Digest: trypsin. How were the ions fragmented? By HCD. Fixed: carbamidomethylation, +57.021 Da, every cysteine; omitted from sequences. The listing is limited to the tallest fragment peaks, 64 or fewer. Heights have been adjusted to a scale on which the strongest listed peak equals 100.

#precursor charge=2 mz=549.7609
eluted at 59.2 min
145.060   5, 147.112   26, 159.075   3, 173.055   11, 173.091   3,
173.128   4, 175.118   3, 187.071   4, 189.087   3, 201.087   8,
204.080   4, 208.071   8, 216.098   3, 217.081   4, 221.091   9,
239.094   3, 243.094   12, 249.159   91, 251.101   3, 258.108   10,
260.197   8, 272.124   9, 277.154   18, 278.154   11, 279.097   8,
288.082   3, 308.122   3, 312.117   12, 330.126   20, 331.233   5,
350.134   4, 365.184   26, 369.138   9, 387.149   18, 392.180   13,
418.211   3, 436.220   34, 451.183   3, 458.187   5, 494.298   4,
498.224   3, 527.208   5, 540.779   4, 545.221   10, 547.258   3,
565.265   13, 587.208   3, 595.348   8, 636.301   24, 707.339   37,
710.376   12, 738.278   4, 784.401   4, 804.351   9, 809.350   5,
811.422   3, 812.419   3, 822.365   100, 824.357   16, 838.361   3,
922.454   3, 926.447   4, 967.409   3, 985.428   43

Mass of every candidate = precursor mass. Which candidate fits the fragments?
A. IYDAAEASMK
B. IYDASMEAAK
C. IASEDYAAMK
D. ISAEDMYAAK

A: IYDAAEASMK. The number of matched b and y ions is 11 for A, 7 for B, 3 for C and 2 for D.

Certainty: very high
Peak labels:
m/z 147.112: y1
m/z 278.154: y2
m/z 365.184: y3
m/z 436.220: y4
m/z 565.265: y5
m/z 636.301: y6
m/z 707.339: y7
m/z 822.365: y8
m/z 985.428: y9
m/z 277.154: b2
m/z 392.180: b3
m/z 418.211: y4-H2O
m/z 547.258: y5-H2O
m/z 804.351: y8-H2O
m/z 967.409: y9-H2O
m/z 249.159: a2
m/z 159.075: internal AS
m/z 173.091: internal AE-CO
m/z 187.071: internal DA
m/z 201.087: internal AE
m/z 251.101: internal YD-CO
m/z 258.108: internal DAA
m/z 272.124: internal AAE
m/z 279.097: internal YD
m/z 350.134: internal YDA
m/z 387.149: internal DAAE